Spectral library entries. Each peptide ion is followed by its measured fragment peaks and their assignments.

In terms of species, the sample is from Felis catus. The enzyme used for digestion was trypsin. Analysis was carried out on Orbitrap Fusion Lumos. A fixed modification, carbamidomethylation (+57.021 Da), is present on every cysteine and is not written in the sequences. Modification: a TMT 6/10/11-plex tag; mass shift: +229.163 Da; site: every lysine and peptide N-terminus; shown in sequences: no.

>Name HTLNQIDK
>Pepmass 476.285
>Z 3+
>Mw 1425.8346
m/e          height       Annotation
101.07       0.08         Imm-Q
110.07       0.06         Imm-H
132.08       0.07
184.12       0.04         b1 2+
197.13       0.05
200.14       0.08
225.64       0.04         b2-H2O 2+
226.08       0.05
230.17       0.34         tag ion
234.64       0.13         b2 2+
235.12       0.07
243.11       0.07         internal NQ
255.17       0.05
268.18       0.10
269.17       0.04
277.19       0.18
282.18       0.05         b3-H2O 2+
291.18       0.08         b3 2+
293.16       0.04
313.71       0.05
314.21       0.10
319.21       0.05
325.69       0.04
326.19       0.03
339.20       0.05         b4-H2O 2+
348.20       0.29         b4 2+
356.72       0.16
362.24       0.05
362.74       0.14
367.23       0.30         b1
376.27       0.60         y1
379.24       0.04
403.72       0.09         b5-NH3 2+
406.23       0.05
412.23       0.15         b5 2+
424.25       0.13
437.75       0.13
440.28       0.04         a2
444.31       0.05
450.27       0.13         b2-H2O
468.28       0.43         b2
469.30       0.05
473.29       0.04         y2-H2O
489.36       0.11
491.30       1.00         y2
501.29       0.05
505.32       0.04
537.33       0.04
553.36       0.05         a3
563.35       0.07         b3-H2O
581.36       0.23         b3
604.39       0.37         y3
614.37       0.05
627.42       0.05
667.41       0.03         a4
695.40       0.38         b4
712.43       0.05
715.42       0.10         y4-NH3
724.47       0.08
732.44       0.04         y4
806.43       0.06         b5-NH3
823.46       0.13         b5
840.43       0.03
846.49       0.04         y5
Certainty: 99%

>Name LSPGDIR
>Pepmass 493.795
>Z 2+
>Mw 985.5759
m/e          height       Annotation
110.07       0.05
112.09       0.01         Imm-R-NH3
120.08       0.02
136.08       0.02
156.08       0.02
156.11       0.03
158.09       0.03         y1-NH3
159.09       0.02
175.12       0.17         y1
230.17       0.13         tag ion
248.18       0.04
253.17       0.01
270.11       0.03         internal PGD
271.18       0.06         y2-NH3
288.20       1.00         y2
298.19       0.01
315.26       0.05         a1
343.25       0.13         b1
357.14       0.01         internal SPGD
359.21       0.01
376.27       0.05
400.27       0.01
402.29       0.02         a2
403.23       0.02         y3
430.29       0.15         b2
447.31       0.01
473.33       0.03
478.79       0.01
484.79       0.01         precursor-H2O 2+
487.27       0.06
489.36       0.01
540.28       0.01         y5-NH3
550.30       0.03
557.30       0.02         y5
558.34       0.01
584.36       0.02         b4
586.34       0.03
601.38       0.02
621.26       0.01
621.33       0.01
627.40       0.05
644.33       0.04         y6
657.37       0.01
699.38       0.81         b5
708.36       0.01
757.42       0.03
812.46       0.02         b6
822.40       0.01
828.45       0.04
829.46       0.15
832.46       0.06
Certainty: 95%

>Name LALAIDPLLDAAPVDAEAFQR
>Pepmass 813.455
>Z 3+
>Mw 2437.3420
m/e          height       Annotation
120.08       0.04         Imm-F
136.07       0.02
169.13       0.09         internal PV-CO
175.12       0.09         y1
178.24       0.03
183.15       0.10         internal PL-CO
185.09       0.02         internal DP-CO
187.07       0.03         internal DA
197.13       0.04         internal PV
211.14       0.08         internal PL
213.09       0.03         internal DP
229.12       0.10         internal ID
230.17       0.03         tag ion
286.15       0.02         y2-NH3
300.15       0.05         internal AID
312.15       0.08         internal PVD
315.26       0.02         a1
316.11       0.02         internal DAE
324.23       0.02         internal PLL
326.17       0.05         internal IDP
342.20       0.02         internal LLD
343.25       0.05         b1
356.25       0.06
376.27       0.03
383.19       0.03         internal APVD
413.20       0.02
413.76       0.04
414.29       0.09         b2
439.25       0.22         internal IDPL
450.24       0.03         y3
462.23       0.02
462.29       0.24
498.29       0.02
512.23       0.02         internal PVDAE
516.76       0.03         y9 2+
518.83       0.03
521.28       0.10         y4
526.29       0.02
527.37       0.18         b3
554.28       0.05
575.87       0.02
583.27       0.03         internal PVDAEA
598.41       0.38         b4
601.40       0.16
650.32       0.03         y5
683.50       0.02         a5
711.49       0.24         b5
721.36       0.23         y6
825.52       0.02
826.52       1.00         b6
836.39       0.18         y7
923.57       0.03         b7
935.46       0.05         y8
1014.50      0.02         y9-H2O
1015.49      0.03         y9-NH3
1032.51      0.71         y9
1036.66      0.15         b8
1103.54      0.11         y10
1174.58      0.06         y11
1264.77      0.03         b10
1289.61      0.08         y12
1336.81      0.02
1402.69      0.02         y13
1403.69      0.03         y13 iso1
Certainty: 99%